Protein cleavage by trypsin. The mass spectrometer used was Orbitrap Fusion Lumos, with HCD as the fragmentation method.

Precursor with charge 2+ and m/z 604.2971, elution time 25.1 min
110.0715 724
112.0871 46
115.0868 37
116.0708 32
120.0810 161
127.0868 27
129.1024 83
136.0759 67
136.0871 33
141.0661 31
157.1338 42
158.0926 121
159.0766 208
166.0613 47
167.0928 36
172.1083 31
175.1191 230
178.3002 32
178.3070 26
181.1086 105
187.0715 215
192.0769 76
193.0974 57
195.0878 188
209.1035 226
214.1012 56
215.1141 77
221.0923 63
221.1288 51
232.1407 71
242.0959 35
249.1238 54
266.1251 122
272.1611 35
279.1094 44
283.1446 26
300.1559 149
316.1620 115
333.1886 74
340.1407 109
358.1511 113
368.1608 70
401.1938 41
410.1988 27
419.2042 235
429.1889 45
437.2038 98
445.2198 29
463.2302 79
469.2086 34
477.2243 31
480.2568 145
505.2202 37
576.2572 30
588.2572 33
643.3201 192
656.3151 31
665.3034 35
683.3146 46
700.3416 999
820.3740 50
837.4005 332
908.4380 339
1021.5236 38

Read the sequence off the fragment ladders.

The 2+ precursor at m/z 604.2971 corresponds to a neutral mass of 1206.580 Da.

Reading from the C-terminal end, the y series starts at water plus a proton (19.018):
y1 175.1191: +156.1013 = R
y2 232.1407: +57.0216 = G
y3 333.1886: +101.0479 = T
y4 480.2568: +147.0682 = F
y5 643.3201: +163.0633 = Y
y6 700.3416: +57.0215 = G
y7 837.4005: +137.0589 = H
y8 908.4380: +71.0375 = A
y9 1021.5236: +113.0856 = L/I
Last y -> MH+ (whole peptide): 186.06 = perhaps W, or A + D, or E + G (order unknown)

Start at 1.007 (a proton) and follow the b series from the N-terminus:
b? 187.0715: +186.0642 = perhaps W, or A + D, or E + G (order unknown)
b? 300.1559: +113.0844 = L/I

So far the sequence reads <gap 186.0642>LAHGYFTGR, with masses in place of the unread parts. L stands for leucine or isoleucine, which have the same mass.

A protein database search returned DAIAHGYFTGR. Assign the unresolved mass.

The gap of 186.0642 is DA, calculated 186.064.
The whole peptide comes to 1206.578 Da, against 1206.580 measured.

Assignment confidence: secure, 99%
Explained peaks:
y6: 700.3416
immonium H: 110.0715
y8: 908.4380
y7: 837.4005
y7++: 419.2042
y1: 175.1191
AH internal: 209.1035
b2: 187.0715
a2: 159.0766
y5: 643.3201
HG internal: 195.0878
immonium F: 120.0810
b3: 300.1559
y4: 480.2568
AHG internal: 266.1251
y1-NH3: 158.0926
y3-NH3: 316.1620
HGY internal: 358.1511
AH-CO internal: 181.1086
y4-NH3: 463.2302
y2-NH3: 215.1141
y3: 333.1886
y2: 232.1407
GYF internal: 368.1608
immonium Y: 136.0759
GY internal: 221.0923
GY-CO internal: 193.0974
FT internal: 249.1238
FT-CO internal: 221.1288
y7-NH3: 820.3740
immonium R-NH3: 112.0871
y6-NH3: 683.3146
AHGY internal: 429.1889
y9: 1021.5236
HGYF internal: 505.2202
HG-CO internal: 167.0928
a3: 272.1611
GYFT internal: 469.2086
y7-H2O++: 410.1988